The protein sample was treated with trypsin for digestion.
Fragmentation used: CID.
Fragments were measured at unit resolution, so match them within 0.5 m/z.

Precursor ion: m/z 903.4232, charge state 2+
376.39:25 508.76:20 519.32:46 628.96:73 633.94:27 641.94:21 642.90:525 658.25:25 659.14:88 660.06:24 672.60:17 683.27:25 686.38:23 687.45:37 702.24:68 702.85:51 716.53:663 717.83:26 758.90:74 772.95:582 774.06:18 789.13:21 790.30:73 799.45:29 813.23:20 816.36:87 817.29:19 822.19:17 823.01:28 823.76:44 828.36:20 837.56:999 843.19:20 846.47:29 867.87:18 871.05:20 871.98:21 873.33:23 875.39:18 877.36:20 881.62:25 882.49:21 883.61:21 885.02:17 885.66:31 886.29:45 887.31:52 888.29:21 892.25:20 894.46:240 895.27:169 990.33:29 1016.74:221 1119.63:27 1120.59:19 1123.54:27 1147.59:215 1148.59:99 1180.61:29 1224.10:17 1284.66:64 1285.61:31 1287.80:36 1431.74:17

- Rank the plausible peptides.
  [TMT6plex]-GMTPAEAEMHFLEN
Match confidence: very strong, 99%

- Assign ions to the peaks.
  519.32 [b3] | 642.90 [b10(2+)] | 659.14 [y5] | 660.06 [y5 iso1] | 687.45 [b5] | 716.53 [b11(2+)] | 772.95 [b12(2+)] | 790.30 [y6] | 816.36 [b6] | 817.29 [b6 iso1] | 837.56 [b13(2+)] | 887.31 [b7] | 888.29 [b7 iso1] | 894.46 [precursor-H2O(2+)] | 1016.74 [b8] | 1147.59 [b9] | 1148.59 [b9 iso1] | 1284.66 [b10] | 1285.61 [b10 iso1] | 1287.80 [y11] | 1431.74 [b11]

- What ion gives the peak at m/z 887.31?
  The m/z 887.31 peak is b7, meaning the first 7 residues (GMTPAEA), charge 1+.

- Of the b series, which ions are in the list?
  b3, b5, b6, b7, b8, b9, b10, b11, b12 and b13.